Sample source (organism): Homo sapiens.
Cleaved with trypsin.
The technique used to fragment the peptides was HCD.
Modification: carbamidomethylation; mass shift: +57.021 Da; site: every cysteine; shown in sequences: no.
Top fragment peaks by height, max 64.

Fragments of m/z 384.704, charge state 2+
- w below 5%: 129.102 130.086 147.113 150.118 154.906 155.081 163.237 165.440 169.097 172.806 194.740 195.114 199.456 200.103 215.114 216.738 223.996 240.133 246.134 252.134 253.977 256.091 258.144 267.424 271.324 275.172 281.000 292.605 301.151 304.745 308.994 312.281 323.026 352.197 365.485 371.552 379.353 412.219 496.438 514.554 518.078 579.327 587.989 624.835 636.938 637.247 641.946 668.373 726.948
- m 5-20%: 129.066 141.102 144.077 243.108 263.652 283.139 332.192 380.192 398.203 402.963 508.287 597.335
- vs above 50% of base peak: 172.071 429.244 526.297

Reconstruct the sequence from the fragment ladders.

A neutral mass of 767.393 Da follows from the precursor at m/z 384.704 with charge 2+.

y-ion ladder, read starting at the C-terminus, from H2O plus a proton (19.018):
y1 147.113: +128.095 = K
y2 275.172: +128.059 = Q
y3 332.192: +57.020 = G
y4 429.244: +97.052 = P
y5 526.297: +97.053 = P
y6 597.335: +71.038 = A
y7 668.373: +71.038 = A
Taking the last y ion from MH+ leaves 100.03 = G with the terminal +43.01

Series: b; read from: N-terminus; start: a proton (1.007):
b2 172.071: +171.064 = perhaps G + N (order unknown)
b3 243.108: +71.037 = A

Result: (+43.01)-GAAPPGQK, 767.393 Da (calculated).

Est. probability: 99%
Peaks accounted for:
m/z 147.113: y1 +K
m/z 275.172: y2 +Q
m/z 332.192: y3 +G
m/z 429.244: y4 +P
m/z 526.297: y5 +P
m/z 263.652: y5(2+)
m/z 597.335: y6 +A
m/z 668.373: y7 +A
m/z 172.071: b2 +(+43.01)-GA
m/z 243.108: b3 +A
m/z 129.102: y1-18
m/z 130.086: y1-17
m/z 258.144: y2-17
m/z 412.219: y4-17
m/z 144.077: a2
m/z 215.114: a3
m/z 141.102: int AP-28
m/z 155.081: int PG
m/z 169.097: int AP
m/z 195.114: int PP
m/z 240.133: int AAP
m/z 252.134: int PPG
m/z 283.139: int PGQ
m/z 380.192: int PPGQ